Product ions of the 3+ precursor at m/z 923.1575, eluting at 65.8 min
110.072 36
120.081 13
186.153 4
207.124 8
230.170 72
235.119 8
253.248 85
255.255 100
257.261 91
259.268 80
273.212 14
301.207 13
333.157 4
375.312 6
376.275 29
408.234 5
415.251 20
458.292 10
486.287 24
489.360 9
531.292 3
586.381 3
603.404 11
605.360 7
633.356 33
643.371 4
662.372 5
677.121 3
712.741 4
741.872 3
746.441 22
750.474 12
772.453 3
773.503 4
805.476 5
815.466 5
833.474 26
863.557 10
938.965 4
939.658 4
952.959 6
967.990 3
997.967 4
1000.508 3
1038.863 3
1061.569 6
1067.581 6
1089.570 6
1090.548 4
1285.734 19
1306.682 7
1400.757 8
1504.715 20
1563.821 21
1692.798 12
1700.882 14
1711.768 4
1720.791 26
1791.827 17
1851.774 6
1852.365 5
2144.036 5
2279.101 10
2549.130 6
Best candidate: [TMT6plex]-ANAFLSPHHYDSEAILFNIK[TMT6plex] and a sodium ion in place of a proton (+21.982 Da), position not fixed by the fragments [90%]
Protein's organism: Pisum sativum | Precursor neutral mass: 2766.451 Da
Peak identities:
230.170 intact tag
110.072 immonium H
633.356 b4
376.275 y1
833.474 b6
1720.791 b13
486.287 b3
746.441 b5
1563.821 y11
415.251 b2
1285.734 y9
1791.827 b14
1700.882 y12
273.212 a1
301.207 b1
120.081 immonium F
1692.798 a13
750.474 y4
603.404 y3
863.557 y5
2279.101 b18
458.292 a3
489.360 y2
1400.757 y10
207.124 int(PH-CO)
235.119 int(PH)
605.360 a4
952.959 b15^2+
1067.581 b8
805.476 a6
815.466 b6-H2O
643.371 y9^2+
333.157 int(NAF)
741.872 b11^2+
586.381 y3-NH3

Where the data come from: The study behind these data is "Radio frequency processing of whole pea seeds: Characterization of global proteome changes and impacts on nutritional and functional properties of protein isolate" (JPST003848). The analysed material came from Lathyrus oleraceus subsp. oleraceus. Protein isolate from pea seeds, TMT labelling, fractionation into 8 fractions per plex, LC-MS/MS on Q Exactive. Experimental condition: material: seed protein isolate. enzyme=trypsin. Measured on Q Exactive.